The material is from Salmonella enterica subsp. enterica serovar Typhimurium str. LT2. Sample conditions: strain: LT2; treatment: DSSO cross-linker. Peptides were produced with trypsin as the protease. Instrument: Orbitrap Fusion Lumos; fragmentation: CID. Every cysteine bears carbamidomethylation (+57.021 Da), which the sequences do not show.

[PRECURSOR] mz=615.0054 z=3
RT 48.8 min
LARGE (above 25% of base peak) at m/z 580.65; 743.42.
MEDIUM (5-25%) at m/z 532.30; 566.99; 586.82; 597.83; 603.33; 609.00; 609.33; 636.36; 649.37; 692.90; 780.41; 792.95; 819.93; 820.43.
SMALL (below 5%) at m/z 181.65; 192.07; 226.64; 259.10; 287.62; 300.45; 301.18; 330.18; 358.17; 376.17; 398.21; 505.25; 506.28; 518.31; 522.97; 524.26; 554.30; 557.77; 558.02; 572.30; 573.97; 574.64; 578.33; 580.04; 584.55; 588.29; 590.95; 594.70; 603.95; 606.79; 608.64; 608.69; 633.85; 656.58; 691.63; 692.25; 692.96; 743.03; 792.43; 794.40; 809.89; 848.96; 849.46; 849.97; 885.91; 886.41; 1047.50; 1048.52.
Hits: {"GSNVTLVRVHMAFGIGGK": 0.99}
PTMs: none
Molecular formula: C81H135N25O22S
Calculated mass: 1841.9934 Da
Error: +0.5 ppm
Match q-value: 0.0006
Observed mass: 1841.994 Da
Stretches of unproven order: G1-S2, R8-H10, F13-G17
Interpreted peaks: 743.42 y14(2+), 636.36 y12(2+), 609.33 prec-NH3(3+), 792.95 y15(2+), 566.99 y16(3+), 586.82 y11(2+), 692.90 y13(2+), 532.30 b10(2+), 780.41 y8, 609.00 prec-H2O(3+), 597.83 b11(2+), 649.37 y7, 330.18 a4, 849.97 y16(2+), 358.17 b4, 578.33 y6, 572.30 b6, 849.46 b17(2+) 13C, 554.30 b6-H2O, 848.96 b17(2+), 259.10 b3